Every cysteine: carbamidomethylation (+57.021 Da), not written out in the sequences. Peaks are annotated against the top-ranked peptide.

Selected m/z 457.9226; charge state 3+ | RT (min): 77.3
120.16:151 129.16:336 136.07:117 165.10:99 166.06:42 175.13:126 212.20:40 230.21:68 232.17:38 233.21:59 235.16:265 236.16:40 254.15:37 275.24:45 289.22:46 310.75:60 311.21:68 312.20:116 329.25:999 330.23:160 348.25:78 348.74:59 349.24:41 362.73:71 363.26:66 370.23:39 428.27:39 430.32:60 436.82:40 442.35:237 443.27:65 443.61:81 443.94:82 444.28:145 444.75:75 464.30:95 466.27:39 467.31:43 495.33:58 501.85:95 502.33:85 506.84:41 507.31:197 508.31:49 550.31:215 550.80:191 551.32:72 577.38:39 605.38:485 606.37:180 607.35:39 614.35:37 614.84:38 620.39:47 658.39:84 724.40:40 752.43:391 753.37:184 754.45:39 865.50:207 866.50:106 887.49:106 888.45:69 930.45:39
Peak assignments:
- 175.13: y1
- 232.17: y2
- 329.25: y3
- 165.10: y3 2+
- 442.35: y4
- 605.38: y5
- 752.43: y6
- 865.50: y7
- 501.85: y8 2+
- 550.31: y9 2+
- 614.35: y10 2+
- 370.23: b3
- 507.31: b4
- 254.15: b4 2+
- 620.39: b5
- 310.75: b5 2+
- 930.45: b7
- 312.20: y3-NH3
- 120.16: imm(F)
- 136.07: imm(Y)
- 443.27: y4 isotope
- 508.31: b4 isotope
- 606.37: y5 isotope
- 753.37: y6 isotope
- 866.50: y7 isotope
Candidate peptides:
* [Carbamyl]-TKPHLFYIPGR (80%)

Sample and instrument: Organism of origin: Homo sapiens. Enzyme used for proteolysis: trypsin. Note that the data were acquired on Orbitrap Fusion Lumos with HCD fragmentation. Fragment m/z values are accurate only to about 0.5.